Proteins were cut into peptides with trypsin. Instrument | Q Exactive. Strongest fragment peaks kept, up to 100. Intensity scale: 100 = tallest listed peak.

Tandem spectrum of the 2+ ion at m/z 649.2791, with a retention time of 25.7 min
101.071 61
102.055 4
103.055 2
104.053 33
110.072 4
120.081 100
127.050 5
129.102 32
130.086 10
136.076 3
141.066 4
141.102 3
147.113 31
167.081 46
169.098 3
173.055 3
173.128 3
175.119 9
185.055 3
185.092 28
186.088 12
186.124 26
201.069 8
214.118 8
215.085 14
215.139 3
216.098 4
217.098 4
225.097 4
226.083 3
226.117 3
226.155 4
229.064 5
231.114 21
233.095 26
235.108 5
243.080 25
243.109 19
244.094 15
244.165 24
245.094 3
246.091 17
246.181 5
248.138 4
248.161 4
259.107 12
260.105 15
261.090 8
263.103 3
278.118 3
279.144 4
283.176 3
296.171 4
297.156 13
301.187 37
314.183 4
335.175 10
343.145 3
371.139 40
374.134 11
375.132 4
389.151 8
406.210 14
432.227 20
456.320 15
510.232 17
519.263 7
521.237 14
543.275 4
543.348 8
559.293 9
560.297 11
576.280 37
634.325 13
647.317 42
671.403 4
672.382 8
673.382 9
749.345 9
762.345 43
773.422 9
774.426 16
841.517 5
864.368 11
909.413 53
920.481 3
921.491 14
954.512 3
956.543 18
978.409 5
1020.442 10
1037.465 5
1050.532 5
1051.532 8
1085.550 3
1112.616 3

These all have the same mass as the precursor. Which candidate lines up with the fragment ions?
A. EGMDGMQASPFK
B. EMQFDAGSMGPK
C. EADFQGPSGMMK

Candidate B.

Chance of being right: 0.99
Annotation: 147.113 is y1 | 244.165 is y2 | 301.187 is y3 | 432.227 is y4 | 519.263 is y5 | 576.280 is y6 | 647.317 is y7 | 762.345 is y8 | 909.413 is y9 | 1037.465 is y10 | 261.090 is b2 | 389.151 is b3 | 129.102 is y1-18 | 130.086 is y1-17 | 226.155 is y2-18 | 283.176 is y3-18 | 1020.442 is y10-17 | 510.232 is y10-18^2+ | 243.080 is b2-18 | 371.139 is b3-18 | 102.055 is a1 | 233.095 is a2 | 216.098 is int(AGS) | 235.108 is int(FD-28) | 244.094 is int(DAG) | 260.105 is int(MQ) | 263.103 is int(FD) | 101.071 is immonium Q | 104.053 is immonium M | 120.081 is immonium F
Probably mixed in: ANGVDGLQSPIVK [z=2] - 186.088 is b2 | 243.109 is b3 | 246.181 is y2 | 456.320 is y4 | 543.348 is y5 | 671.403 is y6 | 841.517 is y8 | 956.543 is y9